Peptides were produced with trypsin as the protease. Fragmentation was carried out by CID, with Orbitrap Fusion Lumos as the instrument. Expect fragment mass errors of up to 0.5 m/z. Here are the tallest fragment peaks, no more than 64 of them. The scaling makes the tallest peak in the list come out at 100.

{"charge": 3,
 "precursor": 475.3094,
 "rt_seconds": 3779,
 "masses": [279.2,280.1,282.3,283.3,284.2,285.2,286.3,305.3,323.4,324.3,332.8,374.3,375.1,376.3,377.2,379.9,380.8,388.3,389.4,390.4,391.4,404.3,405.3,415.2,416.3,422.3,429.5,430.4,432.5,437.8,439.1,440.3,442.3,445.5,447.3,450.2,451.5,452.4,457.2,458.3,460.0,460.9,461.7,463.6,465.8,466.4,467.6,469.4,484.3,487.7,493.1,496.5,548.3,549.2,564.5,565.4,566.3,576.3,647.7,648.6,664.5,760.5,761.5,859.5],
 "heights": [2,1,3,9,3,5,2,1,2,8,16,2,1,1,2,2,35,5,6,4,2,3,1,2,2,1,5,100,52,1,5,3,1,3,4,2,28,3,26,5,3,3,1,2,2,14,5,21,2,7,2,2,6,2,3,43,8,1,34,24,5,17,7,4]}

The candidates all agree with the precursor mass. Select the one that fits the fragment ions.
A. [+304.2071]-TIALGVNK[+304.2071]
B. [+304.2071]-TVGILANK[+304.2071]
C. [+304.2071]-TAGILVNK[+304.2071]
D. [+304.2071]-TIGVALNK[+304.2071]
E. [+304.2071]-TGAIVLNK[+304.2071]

C.

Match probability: 0.95
Matched peaks: {"283.3": "y2++", "332.8": "y3++", "380.8": "b5++", "389.4": "y4++", "430.4": "b6++", "451.5": "y1", "452.4": "y1 iso1", "469.4": "precursor-H2O+++", "565.4": "y2", "566.3": "y2 iso1", "664.5": "y3", "760.5": "b5", "761.5": "b5 iso1", "859.5": "b6"}